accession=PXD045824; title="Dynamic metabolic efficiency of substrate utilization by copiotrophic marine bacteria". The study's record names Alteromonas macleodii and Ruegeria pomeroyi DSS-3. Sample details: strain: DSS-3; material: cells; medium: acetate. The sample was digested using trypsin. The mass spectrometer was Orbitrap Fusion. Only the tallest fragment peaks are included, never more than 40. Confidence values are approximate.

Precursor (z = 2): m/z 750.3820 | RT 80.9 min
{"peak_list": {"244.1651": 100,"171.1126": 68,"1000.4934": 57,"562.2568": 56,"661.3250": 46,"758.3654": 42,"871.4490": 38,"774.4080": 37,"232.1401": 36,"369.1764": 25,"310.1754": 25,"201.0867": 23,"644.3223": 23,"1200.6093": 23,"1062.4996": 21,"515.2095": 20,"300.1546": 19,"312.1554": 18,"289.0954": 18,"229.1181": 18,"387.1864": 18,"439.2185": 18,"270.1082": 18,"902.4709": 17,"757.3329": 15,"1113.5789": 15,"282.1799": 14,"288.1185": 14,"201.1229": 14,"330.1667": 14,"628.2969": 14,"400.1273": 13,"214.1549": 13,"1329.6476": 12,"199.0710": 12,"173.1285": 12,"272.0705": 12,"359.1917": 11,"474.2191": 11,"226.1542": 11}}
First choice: VAESIEINGLDDPK
P(correct): 99%
Modified residues: none | Calculated mass: 1498.7515 Da | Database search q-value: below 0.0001 | Protein match: Peptide chain release factor 3 (prfC, Q5LQ01) | Protein's organism: Ruegeria pomeroyi | Precursor neutral mass: 1498.749 Da | Order not shown by the fragments: V1-A2, G9-L10, P13-K14
Marked peaks: 171.1126 b2, 173.1285 internal SI-28, 201.0867 internal AE, 201.1229 internal SI, 226.1542 y2-18, 229.1181 internal LD, 244.1651 y2, 270.1082 internal AES-18, 288.1185 internal AES, 300.1546 b3, 312.1554 internal ESI-18, 330.1667 internal ESI, 359.1917 y3, 369.1764 b4-18, 387.1864 b4, 474.2191 y4, 644.3223 y6, 758.3654 y7, 871.4490 y8, 1000.4934 y9, 1113.5789 y10, 1200.6093 y11, 1329.6476 y12